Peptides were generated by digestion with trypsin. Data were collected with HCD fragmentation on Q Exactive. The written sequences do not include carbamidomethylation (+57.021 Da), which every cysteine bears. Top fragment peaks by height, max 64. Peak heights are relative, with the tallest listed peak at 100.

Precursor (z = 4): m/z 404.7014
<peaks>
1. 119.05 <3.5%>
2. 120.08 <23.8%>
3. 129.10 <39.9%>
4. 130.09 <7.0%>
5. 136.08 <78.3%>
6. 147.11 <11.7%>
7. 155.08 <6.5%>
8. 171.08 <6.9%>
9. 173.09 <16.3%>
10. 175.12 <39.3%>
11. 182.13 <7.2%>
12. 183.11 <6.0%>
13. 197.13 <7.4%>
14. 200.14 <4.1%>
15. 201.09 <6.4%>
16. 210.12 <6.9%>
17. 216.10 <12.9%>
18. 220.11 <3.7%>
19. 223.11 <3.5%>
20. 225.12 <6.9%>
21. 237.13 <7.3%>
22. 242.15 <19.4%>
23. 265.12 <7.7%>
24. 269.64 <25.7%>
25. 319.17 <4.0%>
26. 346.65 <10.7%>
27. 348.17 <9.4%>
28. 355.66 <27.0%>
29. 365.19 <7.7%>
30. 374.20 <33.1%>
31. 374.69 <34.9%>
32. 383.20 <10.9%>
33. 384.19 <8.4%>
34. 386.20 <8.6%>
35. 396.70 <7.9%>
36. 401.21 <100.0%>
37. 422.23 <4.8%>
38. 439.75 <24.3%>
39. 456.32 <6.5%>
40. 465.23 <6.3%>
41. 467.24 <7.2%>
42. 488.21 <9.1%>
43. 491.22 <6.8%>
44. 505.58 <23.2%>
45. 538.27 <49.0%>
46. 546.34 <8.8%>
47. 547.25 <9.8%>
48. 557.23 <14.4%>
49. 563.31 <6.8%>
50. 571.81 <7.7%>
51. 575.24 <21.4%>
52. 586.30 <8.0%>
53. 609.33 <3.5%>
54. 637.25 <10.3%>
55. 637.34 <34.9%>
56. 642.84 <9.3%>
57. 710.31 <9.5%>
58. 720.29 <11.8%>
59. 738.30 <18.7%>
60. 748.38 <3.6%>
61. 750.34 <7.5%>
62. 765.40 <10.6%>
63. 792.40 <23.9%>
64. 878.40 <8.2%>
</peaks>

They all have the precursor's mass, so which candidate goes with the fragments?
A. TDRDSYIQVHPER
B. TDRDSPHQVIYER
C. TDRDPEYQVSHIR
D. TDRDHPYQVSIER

Choice A, TDRDSYIQVHPER. Matched b and y ions by option: 14 for A, 5 for B, 4 for C and 4 for D.

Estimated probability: 0.99
Peak annotations:
175.12  y1
401.21  y3
538.27  y4
269.64  y4^2
637.34  y5
319.17  y5^2
765.40  y6
383.20  y6^2
439.75  y7^2
467.24  y11^3
505.58  y12^3
488.21  b4
575.24  b5
738.30  b6
384.19  y3-NH3
748.38  y6-NH3
374.20  y6-H2O^2
374.69  y6-NH3^2
557.23  b5-H2O
720.29  b6-H2O
547.25  a5
710.31  a6
237.13  internal-VH
242.15  internal-IQ
365.19  internal-QVH
136.08  imm Y